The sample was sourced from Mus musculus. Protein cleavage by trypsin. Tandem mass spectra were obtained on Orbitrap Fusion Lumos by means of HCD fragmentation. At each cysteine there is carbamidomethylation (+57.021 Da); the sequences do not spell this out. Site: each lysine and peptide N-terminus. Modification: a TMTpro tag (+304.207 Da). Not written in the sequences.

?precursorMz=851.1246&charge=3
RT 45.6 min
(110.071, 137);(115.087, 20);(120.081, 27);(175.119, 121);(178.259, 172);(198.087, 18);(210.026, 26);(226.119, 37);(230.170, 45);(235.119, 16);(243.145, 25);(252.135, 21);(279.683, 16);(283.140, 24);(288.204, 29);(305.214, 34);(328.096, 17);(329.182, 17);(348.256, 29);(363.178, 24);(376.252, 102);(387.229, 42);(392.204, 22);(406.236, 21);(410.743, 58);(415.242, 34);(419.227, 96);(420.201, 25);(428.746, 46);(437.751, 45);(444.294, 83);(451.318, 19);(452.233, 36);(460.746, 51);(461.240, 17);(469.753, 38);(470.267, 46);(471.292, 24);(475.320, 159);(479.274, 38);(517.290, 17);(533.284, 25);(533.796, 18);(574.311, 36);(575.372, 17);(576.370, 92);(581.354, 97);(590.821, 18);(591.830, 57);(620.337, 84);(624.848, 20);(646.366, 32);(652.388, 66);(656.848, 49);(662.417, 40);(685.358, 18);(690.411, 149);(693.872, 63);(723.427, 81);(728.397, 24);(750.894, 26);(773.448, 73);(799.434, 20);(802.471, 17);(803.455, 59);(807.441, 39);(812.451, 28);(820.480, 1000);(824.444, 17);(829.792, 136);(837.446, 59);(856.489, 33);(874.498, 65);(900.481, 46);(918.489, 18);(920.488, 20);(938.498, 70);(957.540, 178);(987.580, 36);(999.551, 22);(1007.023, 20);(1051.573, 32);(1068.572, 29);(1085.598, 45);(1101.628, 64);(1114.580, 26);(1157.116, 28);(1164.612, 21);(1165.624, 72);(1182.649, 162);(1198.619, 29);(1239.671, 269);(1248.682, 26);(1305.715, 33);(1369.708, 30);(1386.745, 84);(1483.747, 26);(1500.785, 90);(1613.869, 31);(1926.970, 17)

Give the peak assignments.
[(175.119, "y1 +R"), (288.204, "y2 +L"), (444.294, "y4 +GV"), (581.354, "y5 +H"), (652.388, "y6 +A"), (723.427, "y7 +A"), (820.480, "y8 +P"), (410.743, "y8^2+"), (957.540, "y9 +H"), (479.274, "y9^2+"), (1085.598, "y10 +Q"), (1182.649, "y11 +P"), (591.830, "y11^2+"), (1239.671, "y12 +G"), (620.337, "y12^2+"), (1386.745, "y13 +F"), (693.872, "y13^2+"), (1500.785, "y14 +N"), (750.894, "y14^2+"), (1613.869, "y15 +L"), (807.441, "y15^2+"), (376.252, "b1 +A"), (475.320, "b2 +V"), (576.370, "b3 +T"), (690.411, "b4 +N"), (837.446, "b5 +M[Oxidation]"), (938.498, "b6 +T"), (1051.573, "b7 +L"), (1165.624, "b8 +N"), (1369.708, "b10 +FG"), (803.455, "y8-17"), (1068.572, "y10-17"), (685.358, "y13-17^2+"), (1483.747, "y14-17"), (773.448, "b5-64"), (874.498, "b6-64"), (920.488, "b6-18"), (987.580, "b7-64"), (1101.628, "b8-64"), (1305.715, "b10-64"), (348.256, "a1"), (662.417, "a4"), (829.792, "p-64^3+"), (226.119, "internal PQ"), (235.119, "internal HP"), (283.140, "internal GPQ"), (329.182, "internal TLN"), (363.178, "internal PQH"), (420.201, "internal GPQH"), (533.284, "internal PAAHGV"), (110.071, "immonium H"), (120.081, "immonium F"), (305.214, "cleaved tag")]

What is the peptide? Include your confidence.
AVTNM[Oxidation]TLNFGPQHPAAHGVLR (99%)

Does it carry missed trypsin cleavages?
Count: 0.

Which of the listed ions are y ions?
y1, y2, y4, y5, y6, y7, y8, y9, y10, y11, y12, y13, y14 and y15.

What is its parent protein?
NADH dehydrogenase [ubiquinone] iron-sulfur protein 2, mitochondrial (Ndufs2, Q91WD5), residues 76 to 96.

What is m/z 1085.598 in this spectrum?
The peak at m/z 1085.598 belongs to y10, i.e. the last 10 residues (QHPAAHGVLR), charge 1+.